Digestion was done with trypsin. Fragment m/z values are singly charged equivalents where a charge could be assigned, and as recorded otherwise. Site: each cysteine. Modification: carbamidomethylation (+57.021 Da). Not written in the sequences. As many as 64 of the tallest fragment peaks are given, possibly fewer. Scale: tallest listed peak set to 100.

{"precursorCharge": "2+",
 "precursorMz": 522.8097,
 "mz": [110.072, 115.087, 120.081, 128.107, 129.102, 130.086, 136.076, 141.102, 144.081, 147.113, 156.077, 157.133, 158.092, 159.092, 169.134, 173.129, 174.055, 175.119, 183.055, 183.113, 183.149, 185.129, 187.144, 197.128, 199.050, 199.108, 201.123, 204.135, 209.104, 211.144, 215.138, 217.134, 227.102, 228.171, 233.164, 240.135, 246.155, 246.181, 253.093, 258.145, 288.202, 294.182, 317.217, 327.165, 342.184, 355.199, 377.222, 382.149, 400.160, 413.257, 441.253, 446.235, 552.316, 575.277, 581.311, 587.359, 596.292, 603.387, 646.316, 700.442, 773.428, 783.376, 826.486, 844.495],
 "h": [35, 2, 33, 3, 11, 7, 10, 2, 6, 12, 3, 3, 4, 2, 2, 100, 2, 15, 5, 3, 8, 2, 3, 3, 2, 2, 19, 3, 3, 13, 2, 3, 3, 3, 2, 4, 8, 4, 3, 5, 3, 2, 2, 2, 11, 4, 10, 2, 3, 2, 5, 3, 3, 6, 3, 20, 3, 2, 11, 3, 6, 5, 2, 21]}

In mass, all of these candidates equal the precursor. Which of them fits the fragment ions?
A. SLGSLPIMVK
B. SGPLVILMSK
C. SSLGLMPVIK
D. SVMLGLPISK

SLGSLPIMVK (A). Matched b and y fragment ions: 9 for A, 2 for B, 4 for C and 1 for D.

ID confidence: 99%
Annotated peaks: 173.129 a2 | 844.495 y8 | 587.359 y5 | 201.123 b2 | 211.144 LP internal | 147.113 y1 | 342.184 PIM internal | 129.102 y1-H2O | 377.222 y3 | 183.149 LP-CO internal | 130.086 y1-NH3 | 441.253 PIMV internal | 258.145 b3 | 246.181 y2 | 355.199 GSLP internal | 240.135 b3-H2O | 183.113 b2-H2O | 228.171 y2-H2O | 700.442 y6 | 294.182 y5++ | 327.165 b4-H2O | 826.486 y8-H2O